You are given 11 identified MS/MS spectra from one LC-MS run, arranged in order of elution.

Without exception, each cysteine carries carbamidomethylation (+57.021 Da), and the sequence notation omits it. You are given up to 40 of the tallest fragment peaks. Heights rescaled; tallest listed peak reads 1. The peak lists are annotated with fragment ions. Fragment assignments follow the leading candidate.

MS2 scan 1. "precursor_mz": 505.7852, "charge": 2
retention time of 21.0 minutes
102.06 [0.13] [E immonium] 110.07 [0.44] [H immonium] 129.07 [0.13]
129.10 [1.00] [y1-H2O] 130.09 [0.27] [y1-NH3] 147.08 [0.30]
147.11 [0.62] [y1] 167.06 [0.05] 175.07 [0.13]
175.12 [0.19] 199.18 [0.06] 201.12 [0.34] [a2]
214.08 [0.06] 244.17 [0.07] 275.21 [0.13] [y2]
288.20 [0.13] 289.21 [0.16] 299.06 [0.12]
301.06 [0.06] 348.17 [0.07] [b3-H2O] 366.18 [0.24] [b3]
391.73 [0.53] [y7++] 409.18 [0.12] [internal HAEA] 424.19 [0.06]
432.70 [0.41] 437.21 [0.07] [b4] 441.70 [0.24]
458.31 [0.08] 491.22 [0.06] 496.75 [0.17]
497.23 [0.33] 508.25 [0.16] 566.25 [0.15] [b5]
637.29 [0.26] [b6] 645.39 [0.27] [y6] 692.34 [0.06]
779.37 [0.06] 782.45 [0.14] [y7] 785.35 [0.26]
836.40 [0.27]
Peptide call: DIHAEAVKK
Confidence: firm
PTMs: none; Calculated monoisotopic mass: 1009.5556 Da; Explained intensity: 57%

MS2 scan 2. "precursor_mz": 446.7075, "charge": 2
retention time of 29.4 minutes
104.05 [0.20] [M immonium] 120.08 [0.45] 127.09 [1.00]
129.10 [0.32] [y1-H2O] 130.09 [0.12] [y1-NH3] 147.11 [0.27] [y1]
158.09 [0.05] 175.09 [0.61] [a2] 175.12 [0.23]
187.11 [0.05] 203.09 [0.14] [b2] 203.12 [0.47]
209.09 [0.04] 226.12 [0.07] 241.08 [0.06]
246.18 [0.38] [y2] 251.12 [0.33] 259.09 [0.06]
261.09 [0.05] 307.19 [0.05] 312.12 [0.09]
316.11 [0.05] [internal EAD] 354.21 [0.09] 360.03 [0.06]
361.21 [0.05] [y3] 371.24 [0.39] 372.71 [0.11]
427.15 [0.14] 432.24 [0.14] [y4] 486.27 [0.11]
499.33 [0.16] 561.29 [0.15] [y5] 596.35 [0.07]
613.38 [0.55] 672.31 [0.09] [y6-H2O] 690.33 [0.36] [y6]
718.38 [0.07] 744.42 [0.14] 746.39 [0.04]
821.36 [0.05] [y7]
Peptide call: AMEEADVK
Confidence: firm
PTMs: none; Calculated monoisotopic mass: 891.4008 Da; Explained intensity: 37%

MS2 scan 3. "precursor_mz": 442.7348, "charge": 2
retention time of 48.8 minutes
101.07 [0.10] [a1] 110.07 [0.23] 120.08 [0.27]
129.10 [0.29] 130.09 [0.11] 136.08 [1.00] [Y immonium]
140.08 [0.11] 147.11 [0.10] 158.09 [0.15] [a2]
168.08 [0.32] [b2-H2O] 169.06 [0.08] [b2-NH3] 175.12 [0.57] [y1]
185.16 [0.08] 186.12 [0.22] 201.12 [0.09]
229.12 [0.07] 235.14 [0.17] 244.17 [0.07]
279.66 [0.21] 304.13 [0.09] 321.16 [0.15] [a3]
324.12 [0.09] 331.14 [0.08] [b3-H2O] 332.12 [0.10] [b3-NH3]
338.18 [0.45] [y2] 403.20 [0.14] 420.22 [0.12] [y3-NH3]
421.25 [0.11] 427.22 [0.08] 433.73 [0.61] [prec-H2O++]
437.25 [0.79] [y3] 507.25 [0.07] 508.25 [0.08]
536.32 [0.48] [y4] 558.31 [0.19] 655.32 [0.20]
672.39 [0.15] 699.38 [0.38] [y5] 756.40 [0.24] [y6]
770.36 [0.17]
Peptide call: QGYVVYR
Confidence: firm
PTMs: none; Calculated monoisotopic mass: 883.4552 Da; Explained intensity: 62%

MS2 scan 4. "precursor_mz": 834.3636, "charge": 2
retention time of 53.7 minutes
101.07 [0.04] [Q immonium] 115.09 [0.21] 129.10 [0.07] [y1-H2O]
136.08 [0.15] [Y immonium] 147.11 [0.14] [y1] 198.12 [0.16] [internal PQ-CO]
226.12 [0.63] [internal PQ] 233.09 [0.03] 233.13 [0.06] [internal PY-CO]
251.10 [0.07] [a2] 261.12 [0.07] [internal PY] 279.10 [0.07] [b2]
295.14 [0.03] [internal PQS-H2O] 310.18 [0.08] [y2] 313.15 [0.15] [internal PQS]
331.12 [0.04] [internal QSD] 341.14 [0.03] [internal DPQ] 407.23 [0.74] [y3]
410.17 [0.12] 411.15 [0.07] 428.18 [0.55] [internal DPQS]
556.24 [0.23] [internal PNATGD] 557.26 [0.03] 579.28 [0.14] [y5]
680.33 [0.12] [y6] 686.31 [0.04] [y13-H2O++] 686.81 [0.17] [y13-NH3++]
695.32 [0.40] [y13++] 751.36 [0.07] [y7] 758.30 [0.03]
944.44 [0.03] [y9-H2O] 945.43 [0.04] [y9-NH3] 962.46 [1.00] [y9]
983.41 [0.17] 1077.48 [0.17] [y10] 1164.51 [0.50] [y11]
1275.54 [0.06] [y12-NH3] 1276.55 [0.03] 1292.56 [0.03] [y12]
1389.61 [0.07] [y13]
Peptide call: YDPQSDPNATGDPYK
Confidence: firm
PTMs: none; Calculated monoisotopic mass: 1666.7111 Da; Explained intensity: 90%

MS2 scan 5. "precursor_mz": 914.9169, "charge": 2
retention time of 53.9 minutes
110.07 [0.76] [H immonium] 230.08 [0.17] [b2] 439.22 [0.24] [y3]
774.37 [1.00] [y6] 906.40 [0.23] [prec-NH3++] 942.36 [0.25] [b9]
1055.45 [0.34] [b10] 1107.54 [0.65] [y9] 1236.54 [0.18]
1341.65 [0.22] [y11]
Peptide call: DNGSNPHGYLPTHYEK
Confidence: good
PTMs: none; Calculated monoisotopic mass: 1827.8176 Da; Explained intensity: 96%

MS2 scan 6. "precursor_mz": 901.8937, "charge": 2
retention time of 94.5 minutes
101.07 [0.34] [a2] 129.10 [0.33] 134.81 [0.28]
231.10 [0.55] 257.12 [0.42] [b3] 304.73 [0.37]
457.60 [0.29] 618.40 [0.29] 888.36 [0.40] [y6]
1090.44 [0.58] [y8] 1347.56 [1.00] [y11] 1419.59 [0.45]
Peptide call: AGQQAGSLSDFYENCR
Confidence: good
PTMs: only the fixed ones; Calculated monoisotopic mass: 1801.7690 Da; Explained intensity: 52%

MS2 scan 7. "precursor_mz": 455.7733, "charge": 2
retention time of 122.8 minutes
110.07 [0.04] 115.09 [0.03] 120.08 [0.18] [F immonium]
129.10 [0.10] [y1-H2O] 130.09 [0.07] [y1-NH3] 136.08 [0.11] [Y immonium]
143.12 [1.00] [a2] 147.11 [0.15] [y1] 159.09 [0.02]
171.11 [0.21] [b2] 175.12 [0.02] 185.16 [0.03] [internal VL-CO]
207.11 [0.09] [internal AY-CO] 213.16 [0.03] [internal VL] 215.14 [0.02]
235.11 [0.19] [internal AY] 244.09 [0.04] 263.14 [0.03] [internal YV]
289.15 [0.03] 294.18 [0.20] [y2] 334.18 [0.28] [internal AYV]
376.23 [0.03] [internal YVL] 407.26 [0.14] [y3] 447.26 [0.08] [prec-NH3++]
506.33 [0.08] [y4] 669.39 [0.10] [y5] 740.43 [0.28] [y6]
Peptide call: GIAYVLFK
Confidence: firm
PTMs: none; Calculated monoisotopic mass: 909.5324 Da; Explained intensity: 94%

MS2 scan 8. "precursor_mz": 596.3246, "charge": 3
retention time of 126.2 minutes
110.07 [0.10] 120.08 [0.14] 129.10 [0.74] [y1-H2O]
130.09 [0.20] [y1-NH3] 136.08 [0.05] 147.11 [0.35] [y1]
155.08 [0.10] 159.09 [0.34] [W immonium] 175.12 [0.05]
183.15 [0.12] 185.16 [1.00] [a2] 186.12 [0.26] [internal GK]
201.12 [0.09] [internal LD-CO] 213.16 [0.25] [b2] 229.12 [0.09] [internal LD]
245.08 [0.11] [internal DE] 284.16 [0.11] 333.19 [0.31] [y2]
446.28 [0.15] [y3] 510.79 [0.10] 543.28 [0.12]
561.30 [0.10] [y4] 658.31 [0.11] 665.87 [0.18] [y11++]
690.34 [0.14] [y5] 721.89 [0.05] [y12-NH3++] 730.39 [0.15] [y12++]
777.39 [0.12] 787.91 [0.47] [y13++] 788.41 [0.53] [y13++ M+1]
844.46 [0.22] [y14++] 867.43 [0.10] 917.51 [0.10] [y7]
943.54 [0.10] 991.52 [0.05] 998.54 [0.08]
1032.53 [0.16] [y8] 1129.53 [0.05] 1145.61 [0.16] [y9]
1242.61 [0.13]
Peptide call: VLDEGKLDKVEDLWK
Confidence: firm
PTMs: none; Calculated monoisotopic mass: 1785.9513 Da; Explained intensity: 79%

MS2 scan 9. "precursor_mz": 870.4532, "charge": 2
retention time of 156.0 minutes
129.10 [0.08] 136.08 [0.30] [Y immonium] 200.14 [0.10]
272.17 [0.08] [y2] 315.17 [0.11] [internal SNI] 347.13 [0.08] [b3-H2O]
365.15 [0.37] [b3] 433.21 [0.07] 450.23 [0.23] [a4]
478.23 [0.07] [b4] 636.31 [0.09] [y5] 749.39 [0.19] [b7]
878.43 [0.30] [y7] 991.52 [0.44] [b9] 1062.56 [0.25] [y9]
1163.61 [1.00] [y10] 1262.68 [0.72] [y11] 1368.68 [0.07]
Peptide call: YSNIVTALELSNYPR
Confidence: firm
PTMs: none; Calculated monoisotopic mass: 1738.8890 Da; Explained intensity: 93%

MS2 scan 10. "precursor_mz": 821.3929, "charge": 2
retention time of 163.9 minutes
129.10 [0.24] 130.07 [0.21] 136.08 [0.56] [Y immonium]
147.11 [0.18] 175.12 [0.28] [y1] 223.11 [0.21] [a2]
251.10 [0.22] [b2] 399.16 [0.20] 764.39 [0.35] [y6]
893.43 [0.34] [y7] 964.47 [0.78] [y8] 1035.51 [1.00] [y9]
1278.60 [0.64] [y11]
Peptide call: YSINEAAELFEEAR
Confidence: firm
PTMs: none; Calculated monoisotopic mass: 1640.7682 Da; Explained intensity: 84%

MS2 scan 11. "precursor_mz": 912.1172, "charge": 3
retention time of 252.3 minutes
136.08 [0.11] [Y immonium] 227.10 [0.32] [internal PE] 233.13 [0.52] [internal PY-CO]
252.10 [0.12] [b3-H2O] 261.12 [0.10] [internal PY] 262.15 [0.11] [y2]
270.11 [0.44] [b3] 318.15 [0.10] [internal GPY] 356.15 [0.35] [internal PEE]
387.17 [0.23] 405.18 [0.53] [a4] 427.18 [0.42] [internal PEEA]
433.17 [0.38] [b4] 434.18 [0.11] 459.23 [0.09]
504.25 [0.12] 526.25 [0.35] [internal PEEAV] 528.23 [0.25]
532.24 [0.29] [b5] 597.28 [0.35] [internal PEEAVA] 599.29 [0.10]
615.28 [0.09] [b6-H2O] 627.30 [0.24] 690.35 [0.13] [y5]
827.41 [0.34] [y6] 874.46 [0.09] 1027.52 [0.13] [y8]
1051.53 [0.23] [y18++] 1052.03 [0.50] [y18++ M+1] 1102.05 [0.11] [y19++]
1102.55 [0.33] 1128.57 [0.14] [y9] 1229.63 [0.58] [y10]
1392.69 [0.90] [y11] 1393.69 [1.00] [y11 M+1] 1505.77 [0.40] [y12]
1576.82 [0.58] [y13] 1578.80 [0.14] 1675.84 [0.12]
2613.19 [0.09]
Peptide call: DGPYVTPEEAVAIYTTTVHWLESR
Confidence: firm
PTMs: none; Calculated monoisotopic mass: 2733.3286 Da; Explained intensity: 83%

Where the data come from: Protease: trypsin. What were the spectra measured on? Q Exactive.